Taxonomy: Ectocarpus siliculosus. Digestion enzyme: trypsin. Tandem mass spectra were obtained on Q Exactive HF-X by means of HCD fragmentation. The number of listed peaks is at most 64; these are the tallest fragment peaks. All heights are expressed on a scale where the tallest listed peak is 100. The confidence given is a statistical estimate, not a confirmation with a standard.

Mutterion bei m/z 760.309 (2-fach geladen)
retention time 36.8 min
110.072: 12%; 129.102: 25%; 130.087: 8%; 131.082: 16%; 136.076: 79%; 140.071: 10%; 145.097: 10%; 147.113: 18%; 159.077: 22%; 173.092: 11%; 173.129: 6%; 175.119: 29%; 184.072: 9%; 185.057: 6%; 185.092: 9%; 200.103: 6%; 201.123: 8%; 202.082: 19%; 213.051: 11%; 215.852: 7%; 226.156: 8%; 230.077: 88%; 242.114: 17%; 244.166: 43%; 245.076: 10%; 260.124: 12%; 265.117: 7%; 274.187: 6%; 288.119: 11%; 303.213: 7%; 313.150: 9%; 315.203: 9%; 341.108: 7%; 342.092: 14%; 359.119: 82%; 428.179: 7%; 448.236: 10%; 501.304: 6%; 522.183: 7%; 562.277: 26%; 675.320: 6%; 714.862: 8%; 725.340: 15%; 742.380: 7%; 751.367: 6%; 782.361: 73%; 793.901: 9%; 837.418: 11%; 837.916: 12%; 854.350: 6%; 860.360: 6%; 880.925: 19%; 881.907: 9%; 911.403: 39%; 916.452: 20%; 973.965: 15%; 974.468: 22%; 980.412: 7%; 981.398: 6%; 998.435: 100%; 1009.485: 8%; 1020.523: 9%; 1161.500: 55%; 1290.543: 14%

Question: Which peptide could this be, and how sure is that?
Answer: NDEYSEGYNC[Propionamide]VR
Confidence: probable, 90%

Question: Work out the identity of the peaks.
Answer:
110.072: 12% [unassigned]; 129.102: 25% [unassigned]; 130.087: 8% [unassigned]; 131.082: 16% [unassigned]; 136.076: 79% [immonium Y]; 140.071: 10% [unassigned]; 145.097: 10% [unassigned]; 147.113: 18% [unassigned]; 159.077: 22% [unassigned]; 173.092: 11% [unassigned]; 173.129: 6% [unassigned]; 175.119: 29% [y1]; 184.072: 9% [unassigned]; 185.057: 6% [unassigned]; 185.092: 9% [unassigned]; 200.103: 6% [unassigned]; 201.123: 8% [unassigned]; 202.082: 19% [a2]; 213.051: 11% [b2-NH3]; 215.852: 7% [unassigned]; 226.156: 8% [unassigned]; 230.077: 88% [b2]; 242.114: 17% [unassigned]; 244.166: 43% [unassigned]; 245.076: 10% [internal-DE]; 260.124: 12% [unassigned]; 265.117: 7% [unassigned]; 274.187: 6% [y2]; 288.119: 11% [unassigned]; 303.213: 7% [unassigned]; 313.150: 9% [unassigned]; 315.203: 9% [unassigned]; 341.108: 7% [b3-H2O]; 342.092: 14% [b3-NH3]; 359.119: 82% [b3]; 428.179: 7% [unassigned]; 448.236: 10% [y3]; 501.304: 6% [unassigned]; 522.183: 7% [b4]; 562.277: 26% [y4]; 675.320: 6% [unassigned]; 714.862: 8% [unassigned]; 725.340: 15% [y5]; 742.380: 7% [unassigned]; 751.367: 6% [unassigned]; 782.361: 73% [y6]; 793.901: 9% [unassigned]; 837.418: 11% [unassigned]; 837.916: 12% [unassigned]; 854.350: 6% [unassigned]; 860.360: 6% [unassigned]; 880.925: 19% [unassigned]; 881.907: 9% [unassigned]; 911.403: 39% [y7]; 916.452: 20% [unassigned]; 973.965: 15% [unassigned]; 974.468: 22% [unassigned]; 980.412: 7% [unassigned]; 981.398: 6% [unassigned]; 998.435: 100% [y8]; 1009.485: 8% [unassigned]; 1020.523: 9% [unassigned]; 1161.500: 55% [y9]; 1290.543: 14% [y10]

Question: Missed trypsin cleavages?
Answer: None were missed.

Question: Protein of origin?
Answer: Pre-mRNA-processing factor 19 (Esi_0089_0051, D7G8G6), residues 350 to 361.

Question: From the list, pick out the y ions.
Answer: y1, y2, y3, y4, y5, y6, y7, y8, y9 and y10.